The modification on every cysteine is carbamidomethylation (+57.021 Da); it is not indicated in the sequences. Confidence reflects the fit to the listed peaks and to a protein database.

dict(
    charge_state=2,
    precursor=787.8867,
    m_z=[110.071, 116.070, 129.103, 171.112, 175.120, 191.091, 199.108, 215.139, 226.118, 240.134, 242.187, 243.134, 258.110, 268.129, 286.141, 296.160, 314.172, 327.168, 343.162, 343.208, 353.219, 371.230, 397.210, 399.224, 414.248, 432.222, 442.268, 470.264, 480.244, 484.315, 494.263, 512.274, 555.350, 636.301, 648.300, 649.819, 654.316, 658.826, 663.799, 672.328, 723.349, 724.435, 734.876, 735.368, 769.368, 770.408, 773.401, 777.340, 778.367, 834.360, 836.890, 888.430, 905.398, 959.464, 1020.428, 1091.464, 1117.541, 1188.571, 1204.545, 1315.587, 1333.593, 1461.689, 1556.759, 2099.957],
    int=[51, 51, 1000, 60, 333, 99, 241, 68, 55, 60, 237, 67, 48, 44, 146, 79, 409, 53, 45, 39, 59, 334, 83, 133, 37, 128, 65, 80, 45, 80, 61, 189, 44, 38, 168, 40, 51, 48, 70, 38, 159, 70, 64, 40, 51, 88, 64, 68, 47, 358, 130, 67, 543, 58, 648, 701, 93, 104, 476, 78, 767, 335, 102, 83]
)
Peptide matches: {"IKELADAGESEGAER": "99%"}
Error: +0.3 ppm
Share of listed intensity explained: 60%
Cleavages seen: 11 of 14
Source protein: Aldehyde dehydrogenase AldA (aldA, A0ABY3YZF7)
Position in protein: 341-355
Taxon: Streptomyces rimosus
Measured neutral mass: 1573.759 Da
Order not shown by the fragments: S10-E11, G12-E14
Interpreted peaks: 175.120 (y1) | 432.222 (y4) | 648.300 (y6) | 777.340 (y7) | 834.360 (y8) | 905.398 (y9) | 1020.428 (y10) | 1091.464 (y11) | 1204.545 (y12) | 1333.593 (y13) | 1461.689 (y14) | 242.187 (b2) | 371.230 (b3) | 484.315 (b4) | 555.350 (b5) | 1315.587 (y13-H2O) | 353.219 (b3-H2O) | 215.139 (internal-EL-CO) | 243.134 (internal-EL) | 258.110 (internal-ADA) | 296.160 (internal-ELA-H2O) | 314.172 (internal-ELA) | 442.268 (internal-KELA)

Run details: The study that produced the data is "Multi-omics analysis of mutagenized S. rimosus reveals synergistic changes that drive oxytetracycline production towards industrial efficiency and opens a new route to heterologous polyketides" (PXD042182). The analysed material came from Streptomyces rimosus subsp. rimosus. Conditions of this sample: material: cells. Protein digestion was performed with trypsin. Instrument for these spectra: Q Exactive HF. Fragments with a clear isotope pattern were recalculated as singly charged ions.